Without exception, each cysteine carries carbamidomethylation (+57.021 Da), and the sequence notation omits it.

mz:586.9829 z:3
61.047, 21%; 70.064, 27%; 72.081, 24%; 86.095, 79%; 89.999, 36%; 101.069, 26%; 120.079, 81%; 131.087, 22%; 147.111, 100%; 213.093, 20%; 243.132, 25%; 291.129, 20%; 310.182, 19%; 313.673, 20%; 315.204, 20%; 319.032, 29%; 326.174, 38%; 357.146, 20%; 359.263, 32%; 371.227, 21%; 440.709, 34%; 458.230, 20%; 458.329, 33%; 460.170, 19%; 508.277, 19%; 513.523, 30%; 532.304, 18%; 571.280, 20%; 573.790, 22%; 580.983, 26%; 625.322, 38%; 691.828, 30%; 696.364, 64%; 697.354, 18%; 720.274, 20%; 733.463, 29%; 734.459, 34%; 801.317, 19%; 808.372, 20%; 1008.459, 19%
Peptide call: IREPEASDQFQVLVK [0.90]
Modifications: none
Monoisotopic mass: 1757.9312 Da
Error: -2.5 ppm
Matched intensity: 53%
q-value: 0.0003
Protein match: U3 small nucleolar RNA-interacting protein 2 (L484_026018, W9R7L4)
Location: 144-158
Order not shown by the fragments: I1-E5, S7-Q9, F10-Q11, L13-V14
Labelled peaks:
61.047, 21% none; 70.064, 27% immonium P; 72.081, 24% immonium V; 86.095, 79% immonium L/I; 89.999, 36% none; 101.069, 26% immonium Q; 120.079, 81% immonium F; 131.087, 22% none; 147.111, 100% y1; 213.093, 20% none; 243.132, 25% none; 291.129, 20% none; 310.182, 19% none; 313.673, 20% none; 315.204, 20% none; 319.032, 29% none; 326.174, 38% none; 357.146, 20% none; 359.263, 32% y3; 371.227, 21% none; 440.709, 34% b8-H2O++; 458.230, 20% none; 458.329, 33% y4; 460.170, 19% none; 508.277, 19% none; 513.523, 30% none; 532.304, 18% none; 571.280, 20% none; 573.790, 22% none; 580.983, 26% prec-H2O+++; 625.322, 38% b5; 691.828, 30% b12-H2O++; 696.364, 64% b6; 697.354, 18% none; 720.274, 20% none; 733.463, 29% y6; 734.459, 34% none; 801.317, 19% none; 808.372, 20% none; 1008.459, 19% b9-H2O

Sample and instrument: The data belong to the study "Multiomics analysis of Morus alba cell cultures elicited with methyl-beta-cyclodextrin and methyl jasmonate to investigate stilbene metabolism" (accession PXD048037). This sample is of Morus alba origin. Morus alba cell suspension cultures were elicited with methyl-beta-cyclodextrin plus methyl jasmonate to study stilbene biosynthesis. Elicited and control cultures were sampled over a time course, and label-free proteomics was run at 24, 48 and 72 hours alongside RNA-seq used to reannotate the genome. The peptides come from proteins digested with trypsin. Instrument: 6550 iFunnel Q-TOF LC/MS (fragmentation by CID).